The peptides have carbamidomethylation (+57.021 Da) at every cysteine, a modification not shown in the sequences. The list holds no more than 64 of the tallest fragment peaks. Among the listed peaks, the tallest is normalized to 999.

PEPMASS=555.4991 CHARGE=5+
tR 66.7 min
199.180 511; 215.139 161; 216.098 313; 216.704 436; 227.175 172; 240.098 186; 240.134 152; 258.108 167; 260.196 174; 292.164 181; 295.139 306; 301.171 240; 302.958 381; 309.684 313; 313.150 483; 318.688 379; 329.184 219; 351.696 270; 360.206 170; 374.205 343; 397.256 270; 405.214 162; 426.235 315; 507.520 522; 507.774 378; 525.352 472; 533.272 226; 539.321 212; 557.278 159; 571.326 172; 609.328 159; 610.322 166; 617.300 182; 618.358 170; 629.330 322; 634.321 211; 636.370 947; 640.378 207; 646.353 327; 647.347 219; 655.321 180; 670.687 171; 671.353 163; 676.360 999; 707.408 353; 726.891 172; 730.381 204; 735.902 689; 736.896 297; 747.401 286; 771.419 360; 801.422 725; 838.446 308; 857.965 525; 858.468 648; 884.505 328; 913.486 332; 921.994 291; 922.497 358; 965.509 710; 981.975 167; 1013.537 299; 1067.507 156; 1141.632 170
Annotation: internal-LT (215.139) | internal-SQ (216.098) | internal-EQ-18 (240.098) | internal-EQ (258.108) | y2 (260.196) | internal-PSQ-18 (295.139) | internal-PSQ (313.150) | internal-SQI (329.184) | b6(2+) (374.205) | y3 (397.256) | b3 (405.214) | internal-PSQI (426.235) | y4 (525.352) | b4 (533.272) | internal-PSQIM (557.278) | y9(2+) (571.326) | a5 (618.358) | b5-17 (629.330) | y5 (640.378) | b5 (646.353) | y17(3+) (676.360) | y12-18(2+) (726.891) | b6-17 (730.381) | y12(2+) (735.902) | b6 (747.401) | y6 (771.419) | y13(2+) (801.422) | y14(2+) (857.965) | y14(2+) isotope (858.468) | y7 (884.505) | b8-18 (913.486) | y15(2+) (921.994) | y15(2+) isotope (922.497) | y16(2+) (965.509) | y8 (1013.537) | y9 (1141.632)
Candidates, best first:
- FKEQLTPSQIMSLEKEIMDKHLK, 99%
Modifications: none; Elemental formula: C123H205N31O37S2; Monoisotopic mass: 2772.4554 Da; Matched intensity: 61%; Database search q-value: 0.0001; Protein: Transcription factor A, mitochondrial (TFAM, Q00059); Location: 117-139; Taxon: Homo sapiens; Neutral mass: 2772.459 Da; Residues whose order the peaks leave open: F1-E3, S12-E14, L22-K23

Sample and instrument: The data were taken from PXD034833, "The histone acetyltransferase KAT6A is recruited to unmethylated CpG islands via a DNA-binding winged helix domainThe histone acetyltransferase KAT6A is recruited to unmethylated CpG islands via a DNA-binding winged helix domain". Species of origin: Homo sapiens. Affinity purification–mass spectrometry to identify interaction partners of the histone acetyltransferase KAT6A. FLAG-HA-tagged wild-type KAT6A, a winged helix WH1 KQ-AA DNA-binding mutant and a FLAG-HA-GFP control were stably expressed in HEK293 cells and immunoprecipitated, in biological triplicates. Conditions of this sample: strain: HEK293; material: cells; extract: FLAG immunoprecipitation. Digestion: trypsin. The mass spectrometer used was Q Exactive HF, with HCD as the fragmentation method.